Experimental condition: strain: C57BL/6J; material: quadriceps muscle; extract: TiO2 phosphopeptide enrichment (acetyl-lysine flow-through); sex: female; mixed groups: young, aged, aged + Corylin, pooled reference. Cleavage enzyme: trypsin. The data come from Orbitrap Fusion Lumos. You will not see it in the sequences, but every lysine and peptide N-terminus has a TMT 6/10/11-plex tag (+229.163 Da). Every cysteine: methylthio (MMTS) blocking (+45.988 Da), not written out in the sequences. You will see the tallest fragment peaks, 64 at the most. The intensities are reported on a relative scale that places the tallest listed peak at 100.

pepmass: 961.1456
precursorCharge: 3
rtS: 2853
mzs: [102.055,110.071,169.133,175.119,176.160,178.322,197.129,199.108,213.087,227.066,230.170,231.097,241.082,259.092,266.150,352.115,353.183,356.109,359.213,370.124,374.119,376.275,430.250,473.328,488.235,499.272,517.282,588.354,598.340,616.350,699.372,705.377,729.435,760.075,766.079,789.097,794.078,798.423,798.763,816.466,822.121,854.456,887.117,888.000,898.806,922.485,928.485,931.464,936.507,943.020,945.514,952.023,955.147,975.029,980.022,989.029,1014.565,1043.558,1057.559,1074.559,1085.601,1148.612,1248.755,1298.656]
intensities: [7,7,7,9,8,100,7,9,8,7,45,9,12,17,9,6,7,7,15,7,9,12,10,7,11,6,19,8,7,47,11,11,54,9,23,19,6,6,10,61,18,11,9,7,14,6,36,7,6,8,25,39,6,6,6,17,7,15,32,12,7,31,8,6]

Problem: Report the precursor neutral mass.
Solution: Neutral mass = 3 × (m/z − 1.00728) = 2880.415 Da.

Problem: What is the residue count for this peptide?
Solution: Residues: 24.

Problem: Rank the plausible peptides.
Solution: EASVLSPTATSSGKDSHIS[Phospho]PVSDA 0.98

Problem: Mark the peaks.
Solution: immonium E = 102.06, immonium H = 110.07, PV-CO internal = 169.13, PV internal = 197.13, PT internal = 199.11, cleaved tag = 230.17, b1 = 359.21, b2 = 430.25, y5 = 488.24, b3-H2O = 499.27, b3 = 517.28, a4 = 588.35, b4-H2O = 598.34, b4 = 616.35, b5 = 729.44, b6 = 816.47, b14(2+) = 888.00, precursor-H3PO4(3+) = 928.49, b15-H2O(2+) = 936.51, b15(2+) = 945.51, precursor-H2O(3+) = 955.15, b16-H2O(2+) = 980.02, b16(2+) = 989.03, b8 = 1014.57, b17(2+) = 1057.56, b9 = 1085.60, b19-H3PO4(2+) = 1148.61

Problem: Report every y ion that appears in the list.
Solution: y5.

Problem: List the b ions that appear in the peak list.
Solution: b1, b2, b3, b4, b5, b6, b8, b9, b14, b15, b16 and b17.

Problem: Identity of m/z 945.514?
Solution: The peak at m/z 945.514 is assigned to b15(2+), which represents the first 15 residues (EASVLSPTATSSGKD), charge 2+.